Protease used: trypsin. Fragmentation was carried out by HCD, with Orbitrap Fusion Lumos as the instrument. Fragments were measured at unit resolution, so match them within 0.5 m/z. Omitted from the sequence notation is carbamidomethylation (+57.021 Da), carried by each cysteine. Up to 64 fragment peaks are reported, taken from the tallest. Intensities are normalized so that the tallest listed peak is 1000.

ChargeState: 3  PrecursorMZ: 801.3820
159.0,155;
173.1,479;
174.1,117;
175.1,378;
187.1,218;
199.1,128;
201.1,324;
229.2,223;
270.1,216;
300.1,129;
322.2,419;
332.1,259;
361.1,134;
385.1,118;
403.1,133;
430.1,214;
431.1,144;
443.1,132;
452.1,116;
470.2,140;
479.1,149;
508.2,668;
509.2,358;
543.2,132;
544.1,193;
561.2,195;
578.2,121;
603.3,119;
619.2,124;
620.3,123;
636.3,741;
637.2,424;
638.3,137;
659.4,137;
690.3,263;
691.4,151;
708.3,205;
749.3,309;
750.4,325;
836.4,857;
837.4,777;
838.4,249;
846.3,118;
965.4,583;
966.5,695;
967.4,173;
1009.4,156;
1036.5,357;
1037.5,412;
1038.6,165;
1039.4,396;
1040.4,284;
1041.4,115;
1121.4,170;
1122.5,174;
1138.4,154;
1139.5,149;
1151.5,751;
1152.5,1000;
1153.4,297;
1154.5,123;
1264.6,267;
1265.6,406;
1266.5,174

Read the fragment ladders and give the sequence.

The neutral mass calculated from the precursor m/z 801.3820 and charge 3+ is 2401.124 Da.

Here is the y series, read from the C-terminus and starting from water plus a proton (19.018):
y1 175.1: +156.1 = R
y2 322.2: +147.1 = F
y3 508.2: +186.0 = W
y4 636.3: +128.1 = K/Q
y5 749.3: +113.0 = L/I
y6 836.4: +87.1 = S
y7 965.4: +129.0 = E
y8 1036.5: +71.1 = A
y9 1151.5: +115.0 = D
y10 1264.6: +113.1 = L/I
Final y -> MH+: 1137.5 = a stretch that the mass alone does not identify

From a start of one proton (1.007), the b ions read from the N-terminal end:
b2 201.1: +200.1 = a gap, perhaps A + E, or L/I + S, or T + V
b? 561.2: +360.1 = a stretch that the mass alone does not identify
b? 708.3: +147.1 = F
b? 1039.4: +331.1 = a stretch that the mass alone does not identify
b? 1138.4: +99.0 = V

The steps fix <200.1><360.1>F<331.1>VLDAESL(K/Q)WFR, where a mass stands for residues that they leave open. L is written for L/I.

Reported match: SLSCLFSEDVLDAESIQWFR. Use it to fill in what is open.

- SL: calculated 200.116, observed 200.1
- SC[Carbamidomethyl]L: calculated 360.147, observed 360.1
- SED: calculated 331.102, observed 331.1
Whole peptide: calculated 2401.126 Da, measured 2401.124.

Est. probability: 99%
Peak identities: immonium W 159.0 | a2 173.1 | y1 175.1 | b2 201.1 | b3-H2O 270.1 | y2 322.2 | b4-H2O 430.1 | y3 508.2 | b5-H2O 543.2 | b5 561.2 | y4-NH3 619.2 | y4 636.3 | b6-H2O 690.3 | b6-H2O isotope 691.4 | b6 708.3 | y5 749.3 | y6 836.4 | y7 965.4 | y8 1036.5 | b9 1039.4 | b9 isotope 1040.4 | b10 1138.4 | y9 1151.5 | y10 1264.6